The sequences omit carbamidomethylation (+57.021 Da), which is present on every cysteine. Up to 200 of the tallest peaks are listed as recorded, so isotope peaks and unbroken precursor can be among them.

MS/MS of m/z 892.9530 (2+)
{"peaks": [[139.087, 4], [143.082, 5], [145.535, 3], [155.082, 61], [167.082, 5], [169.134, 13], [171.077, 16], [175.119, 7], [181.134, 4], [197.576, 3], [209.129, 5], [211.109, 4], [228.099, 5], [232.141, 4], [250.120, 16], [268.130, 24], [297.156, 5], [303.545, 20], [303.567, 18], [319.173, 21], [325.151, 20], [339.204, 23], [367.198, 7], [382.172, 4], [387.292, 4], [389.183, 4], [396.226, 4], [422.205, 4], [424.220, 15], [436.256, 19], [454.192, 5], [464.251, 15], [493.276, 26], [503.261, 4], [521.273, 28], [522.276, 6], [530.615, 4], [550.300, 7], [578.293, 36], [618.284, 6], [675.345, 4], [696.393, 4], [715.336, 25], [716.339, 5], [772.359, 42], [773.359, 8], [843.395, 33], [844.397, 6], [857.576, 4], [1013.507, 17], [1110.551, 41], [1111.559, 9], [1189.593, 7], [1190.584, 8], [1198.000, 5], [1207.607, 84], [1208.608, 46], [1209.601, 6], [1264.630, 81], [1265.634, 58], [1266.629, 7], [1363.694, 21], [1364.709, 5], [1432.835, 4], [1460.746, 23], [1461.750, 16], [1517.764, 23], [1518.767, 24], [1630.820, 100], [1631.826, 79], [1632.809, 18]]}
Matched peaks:
175.119 y(1)+ +R
232.141 y(2)+ +G
319.173 y(3)+ +S
618.284 y(6)+ +P(ox)GE
715.336 y(7)+ +P
772.359 y(8)+ +G
843.395 y(9)+ +A
1013.507 y(11)+ +GL
1110.551 y(12)+ +P
1207.607 y(13)+ +P
1264.630 y(14)+ +G
1363.694 y(15)+ +V
1460.746 y(16)+ +P
1517.764 y(17)+ +G
1630.820 y(18)+ +P(ox)
155.082 b(2)+ +GP
268.130 b(3)+ +P(ox)
325.151 b(4)+ +G
422.205 b(5)+ +P
521.273 b(6)+ +V
578.293 b(7)+ +G
675.345 b(8)+ +P
1189.593 y(13)-H2O+
1190.584 y(13)-NH3+
250.120 b(3)-H2O+
503.261 b(6)-H2O+
297.156 a(4)+
493.276 a(6)+
550.300 a(7)+
143.082 internal P(ox)G-CO
171.077 internal P(ox)G
211.109 internal PP(ox)
339.204 internal PGLA
367.198 internal P(ox)GPV
396.226 internal PGLAG
424.220 internal P(ox)GPVG
436.256 internal PPGLA
464.251 internal PP(ox)GPV
522.276 b(6)+ isotope
716.339 y(7)+ isotope
773.359 y(8)+ isotope
844.397 y(9)+ isotope
1111.559 y(12)+ isotope
1208.608 y(13)+ isotope
1209.601 y(13)+ 2nd isotope
1265.634 y(14)+ isotope
1266.629 y(14)+ 2nd isotope
1364.709 y(15)+ isotope
1461.750 y(16)+ isotope
1518.767 y(17)+ isotope
1631.826 y(18)+ isotope
First choice: GPP(ox)GPVGPPGLAGPP(ox)GESGR
How sure: likely, 75%
Also possible: other (unlikely, 25%)
Precursor neutral mass: 1783.891 Da

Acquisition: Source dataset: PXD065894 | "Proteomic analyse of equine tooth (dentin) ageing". The sample under study is from Equus caballus. Sample details: material: dentin. Protease used: trypsin. Acquisition was done on Q Exactive HF.